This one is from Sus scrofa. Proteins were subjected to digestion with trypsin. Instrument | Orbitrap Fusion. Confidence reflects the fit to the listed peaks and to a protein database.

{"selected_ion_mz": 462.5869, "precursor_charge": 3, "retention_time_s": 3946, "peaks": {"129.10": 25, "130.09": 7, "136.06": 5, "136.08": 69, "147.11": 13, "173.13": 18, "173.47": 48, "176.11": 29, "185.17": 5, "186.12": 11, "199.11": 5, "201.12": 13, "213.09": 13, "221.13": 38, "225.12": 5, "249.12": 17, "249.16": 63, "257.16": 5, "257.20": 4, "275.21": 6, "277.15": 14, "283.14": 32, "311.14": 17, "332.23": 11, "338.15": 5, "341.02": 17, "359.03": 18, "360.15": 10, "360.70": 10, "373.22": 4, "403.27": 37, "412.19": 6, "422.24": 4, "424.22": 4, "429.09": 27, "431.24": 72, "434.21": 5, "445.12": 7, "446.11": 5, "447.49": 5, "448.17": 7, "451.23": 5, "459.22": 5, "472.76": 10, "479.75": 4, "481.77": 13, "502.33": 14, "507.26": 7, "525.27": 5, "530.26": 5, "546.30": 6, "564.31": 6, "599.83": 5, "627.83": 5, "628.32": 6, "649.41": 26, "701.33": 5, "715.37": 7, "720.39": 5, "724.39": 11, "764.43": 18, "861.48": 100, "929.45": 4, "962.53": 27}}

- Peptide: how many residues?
  Number of residues: 12.

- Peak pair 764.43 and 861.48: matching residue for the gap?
  A residue mass of 97.05, that of proline (P), matches the observed gap of 97.05.

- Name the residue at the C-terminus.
  K = lysine.

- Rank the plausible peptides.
  IYFTPDFVAGKK (confidence 99%)

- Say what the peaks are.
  {"147.11": "y1", "275.21": "y2", "332.23": "y3", "403.27": "y4", "502.33": "y5", "649.41": "y6", "764.43": "y7", "861.48": "y8", "431.24": "y8++", "962.53": "y9", "481.77": "y9++", "277.15": "b2", "424.22": "b3", "525.27": "b4", "129.10": "y1-H2O", "130.09": "y1-NH3", "257.20": "y2-H2O", "422.24": "y8-H2O++", "472.76": "y9-H2O++", "546.30": "y10-H2O++", "627.83": "y11-H2O++", "628.32": "y11-NH3++", "507.26": "b4-H2O", "249.16": "a2", "186.12": "int GK", "199.11": "int TP", "213.09": "int PD", "221.13": "int FT-CO", "249.12": "int FT", "257.16": "int AGK", "283.14": "int YF-CO", "311.14": "int YF", "360.15": "int PDF", "412.19": "int YFT", "459.22": "int PDFV", "530.26": "int PDFVA", "136.08": "imm. Y"}

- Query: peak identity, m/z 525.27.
  m/z 525.27 is assigned as b4, that is, the first 4 residues (IYFT), charge 1+.

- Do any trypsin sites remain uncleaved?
  1, located after K11.